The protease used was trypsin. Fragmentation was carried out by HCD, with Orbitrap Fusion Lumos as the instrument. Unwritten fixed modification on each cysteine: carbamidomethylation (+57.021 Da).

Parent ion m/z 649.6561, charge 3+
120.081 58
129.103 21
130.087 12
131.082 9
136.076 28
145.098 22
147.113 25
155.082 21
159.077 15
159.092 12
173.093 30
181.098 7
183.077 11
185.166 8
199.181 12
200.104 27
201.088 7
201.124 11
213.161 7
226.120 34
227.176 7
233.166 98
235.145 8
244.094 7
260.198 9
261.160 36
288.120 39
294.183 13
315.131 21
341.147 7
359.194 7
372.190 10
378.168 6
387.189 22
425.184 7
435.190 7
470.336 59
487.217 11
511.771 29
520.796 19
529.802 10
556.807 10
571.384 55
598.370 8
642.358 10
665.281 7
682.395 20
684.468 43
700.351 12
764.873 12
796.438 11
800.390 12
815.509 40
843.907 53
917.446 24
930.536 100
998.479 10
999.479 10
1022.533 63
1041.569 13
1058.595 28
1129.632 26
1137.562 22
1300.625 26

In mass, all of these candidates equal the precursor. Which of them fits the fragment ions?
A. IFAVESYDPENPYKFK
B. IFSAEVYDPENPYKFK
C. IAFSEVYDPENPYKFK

Answer: B (IFSAEVYDPENPYKFK).

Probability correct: 99%
Ion assignments: 233.17 a2; 1022.53 y8; 120.08 imm F; 843.91 y14^2; 288.12 int SAE; 261.16 b2; 511.77 y8^2; 136.08 imm Y; 1300.63 y10; 147.11 y1; 917.45 y15^2; 387.19 int SAEV; 1137.56 y9; 129.10 y1-H2O; 682.40 y5; 294.18 y2; 700.35 y11^2; 800.39 y13^2; 764.87 y12^2; 130.09 y1-NH3; 796.44 y6; 435.19 int FSAE; 341.15 int PEN; 378.17 int VYD